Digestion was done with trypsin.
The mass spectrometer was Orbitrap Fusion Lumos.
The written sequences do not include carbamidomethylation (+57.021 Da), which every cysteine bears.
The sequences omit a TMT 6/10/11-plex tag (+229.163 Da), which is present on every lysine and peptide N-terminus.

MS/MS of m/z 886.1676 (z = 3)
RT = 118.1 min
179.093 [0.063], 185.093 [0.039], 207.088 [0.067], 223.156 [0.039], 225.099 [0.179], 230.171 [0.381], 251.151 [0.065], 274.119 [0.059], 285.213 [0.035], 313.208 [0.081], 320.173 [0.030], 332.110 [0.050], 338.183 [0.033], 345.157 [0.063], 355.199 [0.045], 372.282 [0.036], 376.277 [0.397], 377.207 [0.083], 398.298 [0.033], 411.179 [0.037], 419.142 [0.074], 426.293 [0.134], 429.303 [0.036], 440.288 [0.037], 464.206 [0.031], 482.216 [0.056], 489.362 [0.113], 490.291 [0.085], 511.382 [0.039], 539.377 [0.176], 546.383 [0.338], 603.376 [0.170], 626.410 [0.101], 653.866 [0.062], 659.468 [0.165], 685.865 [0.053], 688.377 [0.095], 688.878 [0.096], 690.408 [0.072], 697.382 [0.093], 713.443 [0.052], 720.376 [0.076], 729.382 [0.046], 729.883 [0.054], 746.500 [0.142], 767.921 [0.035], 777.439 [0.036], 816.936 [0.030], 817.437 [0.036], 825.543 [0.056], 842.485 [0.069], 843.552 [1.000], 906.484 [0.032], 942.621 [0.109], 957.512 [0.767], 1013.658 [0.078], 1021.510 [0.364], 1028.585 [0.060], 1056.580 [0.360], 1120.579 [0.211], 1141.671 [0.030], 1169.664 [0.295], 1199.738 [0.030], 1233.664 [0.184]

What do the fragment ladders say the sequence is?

Precursor record: m/z 886.1676 | charge 3+ | neutral mass 2655.481 Da.

y ladder, read from the C-terminal end, beginning with water plus a proton (19.018):
y1 376.277: +357.259 = K(+229.16)
y2 489.362: +113.085 = L/I
y3 546.383: +57.021 = G
y4 659.468: +113.085 = L/I
y5 746.500: +87.032 = S
y6 843.552: +97.052 = P
y7 942.621: +99.069 = V
y8 1013.658: +71.037 = A
y9 1199.738: +186.080 = W
Mass difference, last y ion to MH+: 1456.75 = a gap of unknown composition

For the b series, read from the N-terminus and start from a proton (1.007):
b1 377.207: +376.200 = M(+15.99) with the terminal +229.16
b2 490.291: +113.084 = L/I
b3 603.376: +113.085 = L/I
b4 690.408: +87.032 = S
b5 777.439: +87.031 = S
b6 906.484: +129.045 = E
b7 1021.510: +115.026 = D
b8 1120.579: +99.069 = V
b9 1233.664: +113.085 = L/I

Across the two ladders, b 1233.664 to the complement of y 1199.738: 224.09 = a gap, perhaps H + S

Together the steps give M(+15.99)LLSSEDVL[224.09]WAVPSLGLK, with each open stretch written as its mass. Any L could be I.

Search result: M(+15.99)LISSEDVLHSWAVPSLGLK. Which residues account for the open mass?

The gap of 224.09 is HS, calculated 224.091.
Total: 2655.471 Da calculated, 2655.481 Da from the precursor.

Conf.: 99%
Fragment ions: 843.552 = y6+; 957.512 = b7-CH4SO+; 376.277 = y1+; 230.171 = tag ion; 1021.510 = b7+; 1056.580 = b8-CH4SO+; 546.383 = y3+; 1169.664 = b9-CH4SO+; 1120.579 = b8+; 1233.664 = b9+; 225.099 = int(HS); 539.377 = b3-CH4SO+; 603.376 = b3+; 659.468 = y4+; 746.500 = y5+; 426.293 = b2-CH4SO+; 489.362 = y2+; 942.621 = y7+; 626.410 = b4-CH4SO+; 490.291 = b2+; 377.207 = b1+; 1013.658 = y8+; 720.376 = b11-H2O++; 419.142 = int(SSED); 690.408 = b4+; 842.485 = b6-CH4SO+; 207.088 = int(HS-H2O); 251.151 = int(LH); 345.157 = int(SWA); 274.119 = int(SW); 825.543 = y6-H2O+; 482.216 = int(HSWA); 729.883 = b11++ isotope; 685.865 = b10++; 713.443 = b5-CH4SO+; 332.110 = int(SED); 729.382 = b11++; 355.199 = int(AVPS); 223.156 = int(LH-CO); 185.093 = int(PS); 411.179 = int(HSW); 777.439 = b5+; 338.183 = int(LHS); 906.484 = b6+; 1199.738 = y9+; 320.173 = int(LHS-H2O)